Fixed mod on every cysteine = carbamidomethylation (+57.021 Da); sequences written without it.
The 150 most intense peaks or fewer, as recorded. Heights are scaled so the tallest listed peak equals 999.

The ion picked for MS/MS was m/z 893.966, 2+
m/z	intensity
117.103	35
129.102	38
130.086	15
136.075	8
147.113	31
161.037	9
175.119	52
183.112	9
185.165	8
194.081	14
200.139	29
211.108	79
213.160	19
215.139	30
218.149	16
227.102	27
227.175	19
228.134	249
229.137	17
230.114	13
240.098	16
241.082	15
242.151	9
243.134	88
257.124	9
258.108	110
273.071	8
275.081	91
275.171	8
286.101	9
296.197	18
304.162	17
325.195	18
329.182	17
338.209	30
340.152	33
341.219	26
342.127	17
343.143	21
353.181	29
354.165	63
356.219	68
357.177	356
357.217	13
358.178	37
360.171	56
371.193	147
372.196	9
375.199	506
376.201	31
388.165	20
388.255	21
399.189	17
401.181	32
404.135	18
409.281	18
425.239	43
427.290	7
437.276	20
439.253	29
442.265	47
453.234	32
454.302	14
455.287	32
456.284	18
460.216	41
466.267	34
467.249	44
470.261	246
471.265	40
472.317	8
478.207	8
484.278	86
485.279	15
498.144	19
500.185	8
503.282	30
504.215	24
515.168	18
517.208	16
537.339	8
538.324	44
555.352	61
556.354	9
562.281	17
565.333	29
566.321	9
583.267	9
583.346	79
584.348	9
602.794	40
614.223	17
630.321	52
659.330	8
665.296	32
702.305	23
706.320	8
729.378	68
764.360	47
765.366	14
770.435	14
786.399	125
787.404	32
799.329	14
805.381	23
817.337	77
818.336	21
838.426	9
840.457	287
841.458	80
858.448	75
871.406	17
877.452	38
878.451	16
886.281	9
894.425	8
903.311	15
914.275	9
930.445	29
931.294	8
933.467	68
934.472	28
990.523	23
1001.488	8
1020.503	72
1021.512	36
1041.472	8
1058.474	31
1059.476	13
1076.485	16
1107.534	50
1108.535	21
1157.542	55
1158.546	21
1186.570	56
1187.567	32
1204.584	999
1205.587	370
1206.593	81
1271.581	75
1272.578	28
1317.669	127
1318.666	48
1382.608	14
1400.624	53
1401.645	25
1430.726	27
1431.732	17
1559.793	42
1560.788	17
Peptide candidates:
1) VQELLPSSFGPEDLQK (very strong)
PTMs: none; Intensity explained: 60%; Cleavages seen: 13 of 15; Protein match: Cytidine deaminase (CDA, P32320); Species: Homo sapiens; Neutral mass: 1785.917 Da; Stretches of unproven order: V1-Q2, P11-E12
Ions assigned:
| m/z | ion |
|---|---|
| 1204.584 | y11 |
| 1205.587 | y11 13C |
| 357.177 | b3 |
| 228.134 | b2 |
| 470.261 | b4 |
| 371.193 | internal-QEL |
| 1317.669 | y12 |
| 786.399 | y7 |
| 258.108 | internal-QE |
| 243.134 | internal-EL |
| 484.278 | internal-QELL |
| 1206.593 | y11 13C2 |
| 583.346 | b5 |
| 211.108 | b2-NH3 |
| 1020.503 | y9 |
| 729.378 | y6 |
| 933.467 | y8 |
| 356.219 | internal-ELL |
| 555.352 | a5 |
| 1186.570 | y11-H2O |
| 1107.534 | y10 |
| 1318.666 | y12 13C |
| 442.265 | a4 |
| 1559.793 | y14 |
| 602.794 | y11²⁺ |
| 471.265 | b4 13C |
| 129.102 | y1-H2O |
| 358.178 | b3 13C |
| 1021.512 | y9 13C |
| 340.152 | b3-NH3 |
| 1187.567 | y11-H2O 13C |
| 453.234 | b4-NH3 |
| 787.404 | y7 13C |
| 147.113 | y1 |
| 503.282 | y4 |
| 338.209 | internal-ELL-H2O |
| 215.139 | internal-EL-CO |
| 565.333 | b5-H2O |
| 200.139 | a2 |
| 353.181 | internal-QEL-H2O |
| 934.472 | y8 13C |
| 227.102 | internal-PE |
| 388.255 | y3 |
| 1108.535 | y10 13C |
| 227.175 | internal-LL |
| 229.137 | b2 13C |
| 329.182 | a3 |
| 342.127 | internal-PED |
| 1560.788 | y14 13C |
| 240.098 | internal-QE-H2O |
| 485.279 | internal-QELL 13C |
| 130.086 | y1-NH3 |
| 230.114 | internal-QE-CO |
| 242.151 | internal-LQ |
| 566.321 | b5-NH3 |
| 584.348 | b5 13C |
| 372.196 | internal-QEL 13C |
| 556.354 | a5 13C |
| 275.171 | y2 |

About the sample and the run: The biological source of the sample is Homo sapiens. Fragment ions were generated by HCD.